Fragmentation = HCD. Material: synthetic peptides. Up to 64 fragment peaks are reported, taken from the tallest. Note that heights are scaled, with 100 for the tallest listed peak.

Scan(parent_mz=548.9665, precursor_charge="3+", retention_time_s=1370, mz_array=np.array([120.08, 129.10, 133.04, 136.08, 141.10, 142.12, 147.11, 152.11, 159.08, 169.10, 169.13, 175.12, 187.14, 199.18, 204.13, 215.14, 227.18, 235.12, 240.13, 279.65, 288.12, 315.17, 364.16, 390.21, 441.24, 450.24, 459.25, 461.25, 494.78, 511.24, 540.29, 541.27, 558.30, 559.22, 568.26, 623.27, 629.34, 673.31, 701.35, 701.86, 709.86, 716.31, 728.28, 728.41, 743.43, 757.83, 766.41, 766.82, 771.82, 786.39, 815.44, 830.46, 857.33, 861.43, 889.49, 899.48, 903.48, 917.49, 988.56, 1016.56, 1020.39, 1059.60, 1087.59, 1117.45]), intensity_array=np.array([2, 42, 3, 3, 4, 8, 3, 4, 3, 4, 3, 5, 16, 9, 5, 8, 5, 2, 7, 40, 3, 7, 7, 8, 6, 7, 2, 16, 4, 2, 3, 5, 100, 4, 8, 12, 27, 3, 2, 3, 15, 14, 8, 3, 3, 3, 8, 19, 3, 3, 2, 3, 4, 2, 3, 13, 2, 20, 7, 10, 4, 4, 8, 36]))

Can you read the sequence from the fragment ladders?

With a charge of 3+, the precursor at m/z 548.9665 amounts to 1643.878 Da as a neutral molecule.

y fragments, read from the C-terminus, starting with one water and one proton (19.018):
y1 175.12: +156.10 = R
y3 390.21: +215.09 = a mass that would fit N + T, or Q + S
y4 461.25: +71.04 = A
y5 558.30: +97.05 = P
y6 629.34: +71.04 = A
y7 728.41: +99.07 = V
y8 815.44: +87.03 = S
The gap from the last y ion to the whole peptide (MH+) is 829.44, which corresponds to an unread stretch

The b ions, taken from the N-terminus, build up from a proton (1.007):
b2 227.18: +226.17 = a gap consistent with L/I + L/I
b? 743.43: +516.25 = an unread stretch
b? 830.46: +87.03 = S
b? 917.49: +87.03 = S
b? 1016.56: +99.07 = V
b? 1087.59: +71.03 = A

The steps fix {226.17}{516.25}SSVAPA{215.09}R, where a mass stands for residues that they leave open.

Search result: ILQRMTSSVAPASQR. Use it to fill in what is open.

The gap of 226.17 is IL, calculated 226.168.
The gap of 516.25 is QRMT, calculated 516.248.
The gap of 215.09 is SQ, calculated 215.091.
Whole peptide: calculated 1643.878 Da, measured 1643.878.

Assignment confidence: very strong
Matched peaks: 141.10: int. AP-CO | 159.08: int. AS | 169.10: int. AP | 175.12: y1 | 199.18: a2 | 227.18: b2 | 240.13: int. APA | 279.65: y5++ | 315.17: y6++ | 390.21: y3 | 450.24: b8-H2O++ | 459.25: b8++ | 461.25: y4 | 540.29: y5-H2O | 541.27: y5-NH3 | 558.30: y5 | 629.34: y6 | 701.35: y13-NH3++ | 701.86: y13-NH3++ isotope | 709.86: y13++ | 728.41: y7 | 743.43: b6 | 766.41: y14++ | 815.44: y8 | 830.46: b7 | 889.49: a8 | 899.48: b8-H2O | 917.49: b8 | 988.56: a9 | 1016.56: b9 | 1059.60: a10 | 1087.59: b10